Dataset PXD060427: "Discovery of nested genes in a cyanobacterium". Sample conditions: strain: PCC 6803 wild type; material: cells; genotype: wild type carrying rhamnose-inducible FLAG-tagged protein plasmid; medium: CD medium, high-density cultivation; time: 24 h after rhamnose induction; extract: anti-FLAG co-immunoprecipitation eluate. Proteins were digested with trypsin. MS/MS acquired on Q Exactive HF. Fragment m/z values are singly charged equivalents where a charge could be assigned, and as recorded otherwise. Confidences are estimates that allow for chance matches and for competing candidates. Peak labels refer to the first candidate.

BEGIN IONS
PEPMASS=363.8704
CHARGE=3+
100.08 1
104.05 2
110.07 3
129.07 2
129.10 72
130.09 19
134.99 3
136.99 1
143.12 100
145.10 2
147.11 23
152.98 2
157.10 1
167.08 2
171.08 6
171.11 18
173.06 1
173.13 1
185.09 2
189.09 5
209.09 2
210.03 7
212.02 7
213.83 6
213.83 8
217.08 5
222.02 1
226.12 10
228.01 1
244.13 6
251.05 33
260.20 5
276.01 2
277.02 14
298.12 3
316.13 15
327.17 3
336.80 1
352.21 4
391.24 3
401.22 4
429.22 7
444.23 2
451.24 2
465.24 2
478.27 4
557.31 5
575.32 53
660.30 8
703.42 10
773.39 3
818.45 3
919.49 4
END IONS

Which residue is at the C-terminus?
K, that is, lysine.

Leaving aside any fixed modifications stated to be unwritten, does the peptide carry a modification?
Modifications to report: none.

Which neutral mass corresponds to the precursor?
Evaluating 3 × (m/z − 1.00728) gives 1088.589 Da.

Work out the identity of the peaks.
| m/z | ion |
|---|---|
| 147.11 | y1 +K |
| 260.20 | y2 +I |
| 391.24 | y3 +M |
| 478.27 | y4 +S |
| 575.32 | y5 +P |
| 703.42 | y6 +K |
| 352.21 | y6(2+) |
| 818.45 | y7 +D |
| 919.49 | y8 +T |
| 171.11 | b2 +AV |
| 129.10 | y1-H2O |
| 130.09 | y1-NH3 |
| 557.31 | y5-H2O |
| 451.24 | y8-H2O(2+) |
| 143.12 | a2 |
| 157.10 | internal-PS-CO |
| 167.08 | internal-PS-H2O |
| 185.09 | internal-PS |
| 189.09 | internal-TD-CO |
| 217.08 | internal-TD |
| 244.13 | internal-DK |
| 298.12 | internal-PSM-H2O |
| 316.13 | internal-PSM |
| 429.22 | internal-PSMI |
| 444.23 | internal-KPSM |
| 104.05 | imm. M |

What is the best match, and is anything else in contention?
AVTDKPSMIK (firm, 99%)